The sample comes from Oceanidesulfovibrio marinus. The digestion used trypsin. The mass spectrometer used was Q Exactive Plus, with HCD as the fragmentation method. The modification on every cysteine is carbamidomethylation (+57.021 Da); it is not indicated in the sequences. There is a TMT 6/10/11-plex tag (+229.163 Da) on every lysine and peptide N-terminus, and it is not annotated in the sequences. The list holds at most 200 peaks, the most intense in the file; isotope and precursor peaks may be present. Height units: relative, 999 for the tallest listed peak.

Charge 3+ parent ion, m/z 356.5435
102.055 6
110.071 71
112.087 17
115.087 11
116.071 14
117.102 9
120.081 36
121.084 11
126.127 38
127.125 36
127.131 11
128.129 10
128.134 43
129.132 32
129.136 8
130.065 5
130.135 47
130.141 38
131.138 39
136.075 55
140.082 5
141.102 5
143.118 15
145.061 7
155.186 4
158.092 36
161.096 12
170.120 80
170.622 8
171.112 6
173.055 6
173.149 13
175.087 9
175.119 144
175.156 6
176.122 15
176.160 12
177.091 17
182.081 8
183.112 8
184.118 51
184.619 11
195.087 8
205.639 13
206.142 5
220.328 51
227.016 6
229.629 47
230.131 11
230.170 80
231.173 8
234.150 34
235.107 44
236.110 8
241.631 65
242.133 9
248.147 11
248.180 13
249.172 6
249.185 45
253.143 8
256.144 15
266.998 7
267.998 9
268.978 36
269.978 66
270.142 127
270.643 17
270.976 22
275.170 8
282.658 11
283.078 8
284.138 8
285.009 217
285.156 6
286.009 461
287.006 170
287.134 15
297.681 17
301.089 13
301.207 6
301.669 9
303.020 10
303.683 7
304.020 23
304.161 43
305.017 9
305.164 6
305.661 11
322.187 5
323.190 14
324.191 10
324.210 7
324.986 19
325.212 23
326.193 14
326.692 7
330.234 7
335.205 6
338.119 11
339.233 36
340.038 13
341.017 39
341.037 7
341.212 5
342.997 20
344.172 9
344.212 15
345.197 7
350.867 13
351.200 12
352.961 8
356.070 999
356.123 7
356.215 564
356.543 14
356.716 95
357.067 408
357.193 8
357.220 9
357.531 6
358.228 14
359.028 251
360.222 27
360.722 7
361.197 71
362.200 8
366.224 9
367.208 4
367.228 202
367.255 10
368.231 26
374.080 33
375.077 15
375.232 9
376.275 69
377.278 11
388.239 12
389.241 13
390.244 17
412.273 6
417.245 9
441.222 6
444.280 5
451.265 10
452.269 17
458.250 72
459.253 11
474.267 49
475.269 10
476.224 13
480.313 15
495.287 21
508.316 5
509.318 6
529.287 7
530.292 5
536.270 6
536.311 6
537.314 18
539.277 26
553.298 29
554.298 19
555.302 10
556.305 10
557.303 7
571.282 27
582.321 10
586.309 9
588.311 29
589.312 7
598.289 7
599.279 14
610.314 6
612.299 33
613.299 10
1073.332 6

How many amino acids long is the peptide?
The peptide is 7 residues long.

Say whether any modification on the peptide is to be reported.
None to report.

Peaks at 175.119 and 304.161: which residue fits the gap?
A residue mass of 129.043, that of glutamate (E), matches the observed gap of 129.042.

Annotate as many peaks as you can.
175.119 = y1 +R, 304.161 = y2 +E, 417.245 = y3 +I, 474.267 = y4 +G, 588.311 = y5 +N, 367.228 = b1 +H, 184.118 = b1^2, 480.313 = b2 +L, 297.681 = b3^2 +N, 326.193 = b4^2 +G, 158.092 = y1-NH3, 287.134 = y2-NH3, 571.282 = y5-NH3, 339.233 = a1, 350.867 = precursor-NH3^3, 356.543 = precursor^3, 285.156 = int(LNG), 102.055 = imm(E), 110.071 = imm(H), 112.087 = imm(R-NH3), 230.170 = tag ion, 126.127 = tag reporter, 127.125 = tag reporter, 127.131 = tag reporter, 128.129 = tag reporter, 128.134 = tag reporter, 129.132 = tag reporter, 129.136 = tag reporter, 130.135 = tag reporter, 130.141 = tag reporter, 131.138 = tag reporter, 176.122 = y1 13C, 184.619 = b1^2 13C, 231.173 = tag ion 13C, 305.164 = y2 13C, 326.692 = b4^2 13C, 351.200 = precursor-NH3^3 13C, 368.231 = b1 13C, 475.269 = y4 13C, 589.312 = y5 13C

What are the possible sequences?
1) HLNGIER (prob. 0.99)

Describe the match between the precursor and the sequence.
We calculate m/z 356.5435, so the error is 0.0 ppm.